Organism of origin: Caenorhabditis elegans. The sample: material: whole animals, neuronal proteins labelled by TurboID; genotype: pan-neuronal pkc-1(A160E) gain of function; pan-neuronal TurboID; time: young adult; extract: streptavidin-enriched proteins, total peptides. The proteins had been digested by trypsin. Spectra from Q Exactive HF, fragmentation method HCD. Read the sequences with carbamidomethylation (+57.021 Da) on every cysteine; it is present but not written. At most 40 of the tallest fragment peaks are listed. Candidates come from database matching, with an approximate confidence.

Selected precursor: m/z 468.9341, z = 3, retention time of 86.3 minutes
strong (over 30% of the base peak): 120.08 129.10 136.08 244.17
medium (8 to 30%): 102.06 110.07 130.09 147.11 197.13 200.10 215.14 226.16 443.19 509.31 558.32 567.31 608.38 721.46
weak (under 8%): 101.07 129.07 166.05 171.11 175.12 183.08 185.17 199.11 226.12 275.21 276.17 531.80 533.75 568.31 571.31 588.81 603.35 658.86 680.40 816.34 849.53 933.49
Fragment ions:
147.11 y1+ +K
275.21 y2+ +K
509.31 y4+ +SF
608.38 y5+ +V
721.46 y6+ +L
849.53 y7+ +Q
603.35 y10++ +ENL
200.10 b2+ +AQ
443.19 b4+ +EN
129.10 y1-H2O+
130.09 y1-NH3+
658.86 y11-NH3++
183.08 b2-NH3+
101.07 imm. Q
102.06 imm. E
120.08 imm. F
What it could be:
* AQENLQLVSFKK (confidence 99%)
Modifications: none; Precursor error: +2.3 ppm; Protein match: Nop domain-containing protein (nol-58, O45012); Organism: Caenorhabditis elegans; Precursor neutral mass: 1403.780 Da; Stretches of unproven order: A1-Q2, E3-N4, S9-F10